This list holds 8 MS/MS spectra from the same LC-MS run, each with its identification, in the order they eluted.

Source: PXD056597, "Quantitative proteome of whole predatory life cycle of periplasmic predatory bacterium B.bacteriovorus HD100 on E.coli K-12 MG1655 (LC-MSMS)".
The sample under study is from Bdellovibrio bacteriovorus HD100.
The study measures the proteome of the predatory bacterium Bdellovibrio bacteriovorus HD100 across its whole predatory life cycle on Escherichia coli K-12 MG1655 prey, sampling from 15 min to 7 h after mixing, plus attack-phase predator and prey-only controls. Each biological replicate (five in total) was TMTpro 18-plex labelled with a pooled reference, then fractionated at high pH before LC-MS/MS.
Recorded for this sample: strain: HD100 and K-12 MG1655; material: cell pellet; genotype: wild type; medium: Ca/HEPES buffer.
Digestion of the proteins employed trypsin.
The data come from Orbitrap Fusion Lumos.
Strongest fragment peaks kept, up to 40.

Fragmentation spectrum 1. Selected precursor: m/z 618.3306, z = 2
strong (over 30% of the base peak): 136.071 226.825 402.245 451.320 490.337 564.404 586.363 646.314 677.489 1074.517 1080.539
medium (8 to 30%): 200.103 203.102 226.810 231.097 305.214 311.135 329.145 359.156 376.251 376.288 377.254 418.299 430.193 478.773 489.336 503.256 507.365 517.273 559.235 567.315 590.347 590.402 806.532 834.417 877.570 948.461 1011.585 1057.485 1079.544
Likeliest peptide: [TMTpro]-IGDEDNLR (prob. 0.90)
Matched peaks: whole tag (305.21) | y3 (402.25) | b1 (418.30) | y4 (517.27) | b3 (590.35) | y5 (646.31) | b5 (834.42) | b6 (948.46)

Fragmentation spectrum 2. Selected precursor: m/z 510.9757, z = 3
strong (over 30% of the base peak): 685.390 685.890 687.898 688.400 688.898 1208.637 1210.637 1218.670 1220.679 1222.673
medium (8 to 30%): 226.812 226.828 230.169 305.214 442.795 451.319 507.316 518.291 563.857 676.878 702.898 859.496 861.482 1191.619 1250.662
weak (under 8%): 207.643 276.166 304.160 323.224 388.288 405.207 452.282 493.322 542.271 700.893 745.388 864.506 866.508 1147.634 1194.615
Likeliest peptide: [TMTpro]-FK[TMTpro]ELTER (prob. 0.90)
Matched peaks: y2 (304.16) | whole tag (305.21) | y3 (405.21) | b2++ (442.80) | b1 (452.28) | b3++ (507.32) | y4 (518.29) | b4++ (563.86)

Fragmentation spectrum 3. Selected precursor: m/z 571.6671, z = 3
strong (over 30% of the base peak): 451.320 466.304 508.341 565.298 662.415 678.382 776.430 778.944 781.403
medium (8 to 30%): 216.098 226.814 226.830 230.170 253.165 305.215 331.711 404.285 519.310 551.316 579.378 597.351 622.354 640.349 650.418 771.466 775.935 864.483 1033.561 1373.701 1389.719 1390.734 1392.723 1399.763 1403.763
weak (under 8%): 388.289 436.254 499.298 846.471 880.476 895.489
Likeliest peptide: [TMTpro]-MELVSQAAQK[TMTpro] (prob. 0.99)
Matched peaks: whole tag (305.22) | b1 (436.25) | y1 (451.32) | b2 (565.30) | y2 (579.38) | y3 (650.42) | b3 (678.38) | b5-H2O (846.47) | b5 (864.48)

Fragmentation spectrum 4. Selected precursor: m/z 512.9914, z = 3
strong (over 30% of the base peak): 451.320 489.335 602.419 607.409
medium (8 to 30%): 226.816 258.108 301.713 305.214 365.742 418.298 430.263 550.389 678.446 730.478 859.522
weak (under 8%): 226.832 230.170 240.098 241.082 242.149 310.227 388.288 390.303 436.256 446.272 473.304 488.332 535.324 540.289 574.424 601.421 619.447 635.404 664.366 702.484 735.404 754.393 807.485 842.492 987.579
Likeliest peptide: [TMTpro]-LALQEAGVK[TMTpro] (prob. 0.99)
Matched peaks: QE-H2O internal (240.10) | LQ internal (242.15) | QE internal (258.11) | whole tag (305.21) | a1 (390.30) | b1 (418.30) | y1 (451.32) | b2 (489.34) | y2 (550.39) | a3 (574.42) | b3 (602.42) | y3 (607.41) | y4 (678.45) | a4 (702.48) | b4 (730.48) | y5 (807.49) | b5-NH3 (842.49) | b5 (859.52) | b7 (987.58)

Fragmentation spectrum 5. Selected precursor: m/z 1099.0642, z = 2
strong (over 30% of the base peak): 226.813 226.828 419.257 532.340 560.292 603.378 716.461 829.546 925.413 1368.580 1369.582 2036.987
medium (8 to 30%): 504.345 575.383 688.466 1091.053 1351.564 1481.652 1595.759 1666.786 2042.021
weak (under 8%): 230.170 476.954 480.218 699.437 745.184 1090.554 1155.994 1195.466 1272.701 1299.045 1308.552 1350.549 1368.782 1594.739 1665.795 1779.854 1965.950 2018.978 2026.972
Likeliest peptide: [TMTpro]-NLALLPSGSDSYDTFHR (prob. 0.90)
Matched peaks: b1 (419.26) | a2 (504.35) | b2 (532.34) | y4 (560.29) | a3 (575.38) | b3 (603.38) | a4 (688.47) | b4-NH3 (699.44) | b4 (716.46) | b5 (829.55) | y7 (925.41) | p-NH3++ (1090.55) | p-NH3++ 13C (1091.05) | b10 (1272.70) | y12 (1368.58) | y12 13C (1369.58) | y13 (1481.65) | y14 (1594.74) | y15 (1665.80)

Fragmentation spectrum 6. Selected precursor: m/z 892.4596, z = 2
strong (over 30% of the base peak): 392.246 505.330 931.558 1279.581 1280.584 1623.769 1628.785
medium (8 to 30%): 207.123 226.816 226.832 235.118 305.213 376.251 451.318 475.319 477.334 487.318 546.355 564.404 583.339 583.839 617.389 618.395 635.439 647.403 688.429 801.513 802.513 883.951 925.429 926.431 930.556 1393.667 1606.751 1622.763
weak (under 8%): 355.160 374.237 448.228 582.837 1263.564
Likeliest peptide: [TMTpro]-SIPQEFGSSWWR (prob. 0.90)
Matched peaks: whole tag (305.21) | PQE internal (355.16) | b1 (392.25) | a2 (477.33) | b2-H2O (487.32) | b2 (505.33) | p-NH3++ (883.95) | y7 (925.43) | y7 13C (926.43) | y10 (1279.58)
Apparently also in the isolation window: [TMTpro]-AVAAAIEPHVNPETFSVALK[TMTpro], 3+, precursor 891.51. Ions: y1 (451.32) | b2 (475.32) | b3 (546.36) | y2 (564.40) | y3 (635.44) | b5 (688.43) | b6 (801.51) | b7 (930.56)

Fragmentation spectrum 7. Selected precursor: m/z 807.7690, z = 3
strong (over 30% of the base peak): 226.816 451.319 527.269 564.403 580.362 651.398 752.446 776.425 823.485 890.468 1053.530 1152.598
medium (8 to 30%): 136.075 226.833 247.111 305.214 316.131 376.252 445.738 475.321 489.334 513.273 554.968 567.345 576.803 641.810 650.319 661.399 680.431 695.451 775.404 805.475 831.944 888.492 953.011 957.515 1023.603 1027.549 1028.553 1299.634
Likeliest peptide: [TMTpro]-AVWDNYVM[Oxidation]VSLATAEK[TMTpro] (prob. 0.99)
Matched peaks: imm Y (136.08) | VM[Oxidation] internal (247.11) | whole tag (305.21) | b1 (376.25) | y1 (451.32) | b2 (475.32) | y2 (580.36) | y3 (651.40) | b3 (661.40) | y4 (752.45) | b4 (776.43) | y5-H2O (805.48) | y5 (823.49) | b5 (890.47) | y7 (1023.60) | b6 (1053.53) | b7 (1152.60) | b8 (1299.63)

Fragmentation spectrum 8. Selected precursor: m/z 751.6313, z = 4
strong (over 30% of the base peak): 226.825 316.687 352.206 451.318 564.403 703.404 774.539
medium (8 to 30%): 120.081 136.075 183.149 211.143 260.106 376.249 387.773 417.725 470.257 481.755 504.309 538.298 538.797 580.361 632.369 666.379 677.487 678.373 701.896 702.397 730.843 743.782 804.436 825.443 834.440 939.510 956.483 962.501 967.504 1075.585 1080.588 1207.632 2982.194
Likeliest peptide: [TMTpro]-STGQFMNFNEYSAGILPDFEK[TMTpro] (prob. 0.90)
Matched peaks: imm F (120.08) | imm Y (136.08) | y1 (451.32) | y5++ (470.26) | y2 (580.36) | b4 (678.37) | b5 (825.44) | y5 (939.51) | b6 (956.48) | y14++ (967.50)
Apparently also in the isolation window: [TMTpro]-AQQAMQLMQESNYTDALPLLK[TMTpro], 4+, precursor 751.15. Ions: b2 (504.31) | y2 (564.40) | b3 (632.37) | y3 (677.49) | b4 (703.40) | y4 (774.54) | b5 (834.44) | b6 (962.50) | b7 (1075.59)